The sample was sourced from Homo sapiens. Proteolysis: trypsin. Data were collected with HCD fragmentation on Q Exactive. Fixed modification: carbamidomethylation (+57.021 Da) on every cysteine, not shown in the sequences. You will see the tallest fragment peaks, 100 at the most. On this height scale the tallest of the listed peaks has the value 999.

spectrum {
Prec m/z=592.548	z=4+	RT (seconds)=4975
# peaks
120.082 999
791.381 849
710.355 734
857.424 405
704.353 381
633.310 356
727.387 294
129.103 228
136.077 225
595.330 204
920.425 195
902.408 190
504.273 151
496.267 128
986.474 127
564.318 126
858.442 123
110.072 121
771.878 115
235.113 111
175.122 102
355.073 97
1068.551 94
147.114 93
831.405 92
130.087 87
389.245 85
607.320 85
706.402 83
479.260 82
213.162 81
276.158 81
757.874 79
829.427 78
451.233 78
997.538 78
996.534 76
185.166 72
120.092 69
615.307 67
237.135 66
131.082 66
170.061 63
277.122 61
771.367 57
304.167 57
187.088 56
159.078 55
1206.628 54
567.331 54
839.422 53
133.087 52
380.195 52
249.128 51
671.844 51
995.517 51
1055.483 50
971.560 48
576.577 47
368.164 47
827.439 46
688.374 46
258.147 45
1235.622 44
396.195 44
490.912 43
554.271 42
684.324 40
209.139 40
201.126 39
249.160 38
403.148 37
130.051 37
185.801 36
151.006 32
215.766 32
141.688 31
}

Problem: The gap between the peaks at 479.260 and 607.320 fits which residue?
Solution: The residue mass of glutamine (Q) is 128.059, which matches the gap of 128.060.

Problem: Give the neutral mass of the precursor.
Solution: By the relation M = (m/z − 1.00728) × 4, M is 2366.163 Da.

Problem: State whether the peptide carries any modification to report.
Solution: Yes. To report: methylation on E3.

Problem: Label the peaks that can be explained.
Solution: y1 175.122, y2 304.167, y3 451.233, y4 564.318, y5 727.387, y9 1068.551, y11^2 671.844, y13^2 757.874, y14^2 831.405, b2 237.135, b3 380.195, b4 479.260, b5 607.320, b6 706.402, b13^3 490.912, b14^2 771.367, y5-17 710.355, b6-18 688.374, a2 209.139, Imm-H 110.072, Imm-F 120.082, Imm-Y 136.077

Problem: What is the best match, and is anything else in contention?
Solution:
1. HVE[+14.0157]VQVFGDHHGNAVYLFER (prob. 90%)

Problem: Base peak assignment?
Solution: m/z 120.082 represents Imm-F, namely the immonium ion of phenylalanine.